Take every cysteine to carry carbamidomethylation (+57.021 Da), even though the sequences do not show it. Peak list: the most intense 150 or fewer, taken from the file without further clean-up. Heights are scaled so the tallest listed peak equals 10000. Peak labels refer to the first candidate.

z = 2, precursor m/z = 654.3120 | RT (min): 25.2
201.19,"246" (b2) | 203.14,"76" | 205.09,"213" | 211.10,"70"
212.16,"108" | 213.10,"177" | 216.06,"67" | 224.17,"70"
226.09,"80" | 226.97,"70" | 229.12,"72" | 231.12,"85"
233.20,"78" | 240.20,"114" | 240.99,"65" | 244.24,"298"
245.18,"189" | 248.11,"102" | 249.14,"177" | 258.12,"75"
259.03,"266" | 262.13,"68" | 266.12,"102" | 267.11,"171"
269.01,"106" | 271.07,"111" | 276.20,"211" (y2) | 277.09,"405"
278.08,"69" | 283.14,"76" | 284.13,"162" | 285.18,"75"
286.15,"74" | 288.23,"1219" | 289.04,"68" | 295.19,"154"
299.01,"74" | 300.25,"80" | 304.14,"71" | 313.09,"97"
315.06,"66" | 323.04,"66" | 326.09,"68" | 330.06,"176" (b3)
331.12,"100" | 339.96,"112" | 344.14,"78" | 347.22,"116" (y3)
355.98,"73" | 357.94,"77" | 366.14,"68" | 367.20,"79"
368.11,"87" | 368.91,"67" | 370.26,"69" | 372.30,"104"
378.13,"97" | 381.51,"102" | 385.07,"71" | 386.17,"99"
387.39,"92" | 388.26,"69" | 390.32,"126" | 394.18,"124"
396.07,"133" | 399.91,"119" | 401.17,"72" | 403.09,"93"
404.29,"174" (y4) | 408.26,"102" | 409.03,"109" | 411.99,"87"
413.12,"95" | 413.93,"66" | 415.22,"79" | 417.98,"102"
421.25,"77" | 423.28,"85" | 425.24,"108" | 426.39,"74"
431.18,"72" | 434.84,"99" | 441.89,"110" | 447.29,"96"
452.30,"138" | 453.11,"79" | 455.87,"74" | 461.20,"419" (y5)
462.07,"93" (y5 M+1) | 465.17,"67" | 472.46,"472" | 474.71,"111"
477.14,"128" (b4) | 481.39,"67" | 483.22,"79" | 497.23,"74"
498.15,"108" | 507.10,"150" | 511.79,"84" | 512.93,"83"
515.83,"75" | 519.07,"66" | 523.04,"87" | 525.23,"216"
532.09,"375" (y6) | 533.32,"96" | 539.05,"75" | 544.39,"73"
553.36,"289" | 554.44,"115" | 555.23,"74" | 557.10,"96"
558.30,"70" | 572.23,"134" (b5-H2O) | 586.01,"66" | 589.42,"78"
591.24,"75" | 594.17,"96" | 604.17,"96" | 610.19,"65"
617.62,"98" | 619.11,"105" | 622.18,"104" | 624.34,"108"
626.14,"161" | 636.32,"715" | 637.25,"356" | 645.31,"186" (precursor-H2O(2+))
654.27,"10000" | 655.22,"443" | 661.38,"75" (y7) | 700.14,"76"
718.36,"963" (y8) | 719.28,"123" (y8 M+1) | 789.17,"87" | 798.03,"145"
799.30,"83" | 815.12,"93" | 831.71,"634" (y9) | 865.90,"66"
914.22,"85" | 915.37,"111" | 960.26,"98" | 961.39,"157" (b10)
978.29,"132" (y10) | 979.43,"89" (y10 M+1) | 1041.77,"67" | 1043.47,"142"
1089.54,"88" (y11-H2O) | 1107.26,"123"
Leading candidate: SIEM[+15.9949]IGEAGGAEK
Chance of being right: 0.99
Not ruled out: -
Mods: oxidation on M4
Elemental formula: C53H90N14O22S
Mass error: +1.5 ppm
Organism: Bacillus subtilis

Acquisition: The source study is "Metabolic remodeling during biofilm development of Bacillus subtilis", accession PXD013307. Sample from Bacillus subtilis subsp. subtilis NCIB 3610 = ATCC 6051 = DSM 10. For digestion, trypsin was used. For these spectra the fragmentation method was HCD. Fragment m/z values are accurate only to about 0.5.